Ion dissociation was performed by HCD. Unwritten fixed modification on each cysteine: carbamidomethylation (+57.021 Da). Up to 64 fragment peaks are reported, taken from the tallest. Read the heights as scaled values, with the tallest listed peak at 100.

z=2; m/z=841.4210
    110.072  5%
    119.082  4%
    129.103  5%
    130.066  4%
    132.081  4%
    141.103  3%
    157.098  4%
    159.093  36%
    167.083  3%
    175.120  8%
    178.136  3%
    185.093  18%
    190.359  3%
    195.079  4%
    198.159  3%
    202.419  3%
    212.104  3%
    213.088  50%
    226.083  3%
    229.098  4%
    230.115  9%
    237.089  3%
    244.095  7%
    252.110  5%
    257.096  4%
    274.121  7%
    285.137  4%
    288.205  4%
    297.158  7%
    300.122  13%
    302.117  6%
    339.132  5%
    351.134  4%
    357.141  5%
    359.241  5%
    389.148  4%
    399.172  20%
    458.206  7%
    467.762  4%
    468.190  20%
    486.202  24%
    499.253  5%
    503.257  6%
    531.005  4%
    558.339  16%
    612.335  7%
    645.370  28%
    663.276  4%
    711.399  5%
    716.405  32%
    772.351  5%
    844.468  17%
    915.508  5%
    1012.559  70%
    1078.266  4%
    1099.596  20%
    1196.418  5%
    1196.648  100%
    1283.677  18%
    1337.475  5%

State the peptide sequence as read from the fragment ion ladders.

The precursor at m/z 841.4210, charge 2+, has a neutral mass of 1680.827 Da.

Reading from the C-terminal end, the y series starts at water plus a proton (19.018):
y1 175.120: +156.102 = R
y2 288.205: +113.085 = L/I
y3 359.241: +71.036 = A
y ion 558.339: +199.098 = a mass that would fit A + Q
y ion 645.370: +87.031 = S
y ion 716.405: +71.035 = A
y ion 844.468: +128.063 = Q
y ion 915.508: +71.040 = A
y ion 1012.559: +97.051 = P
y ion 1099.596: +87.037 = S
y ion 1196.648: +97.052 = P
y ion 1283.677: +87.029 = S
What is left from the last y ion to MH+: 398.16 = a stretch that the mass alone does not identify

Stepping through the b ions from the N-terminus, beginning from a proton (1.007):
b2 213.088: +212.081 = a mass that would fit D + P
b3 399.172: +186.084 = W
b4 486.202: +87.030 = S

These steps get as far as [gap 212.081]WSPSPAQAS[gap 199.098]ALR, leaving the gaps open. Mass does not tell L from I, so L stands for either.

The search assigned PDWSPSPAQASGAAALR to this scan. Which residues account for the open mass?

212.081 Da is PD, whose residues add up to 212.080.
199.098 Da is GAA, whose residues add up to 199.096.
Total: 1680.822 Da calculated, 1680.827 Da from the precursor.

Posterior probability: 0.99
Matched peaks: 159.093 = immonium W, 175.120 = y1, 185.093 = a2, 195.079 = b2-H2O, 213.088 = b2, 274.121 = int WS, 288.205 = y2, 297.158 = int PAQ, 302.117 = int DW, 359.241 = y3, 389.148 = int DWS, 399.172 = b3, 458.206 = a4, 468.190 = b4-H2O, 486.202 = b4, 558.339 = y6, 645.370 = y7, 716.405 = y8, 844.468 = y9, 915.508 = y10, 1012.559 = y11, 1099.596 = y12, 1196.648 = y13, 1283.677 = y14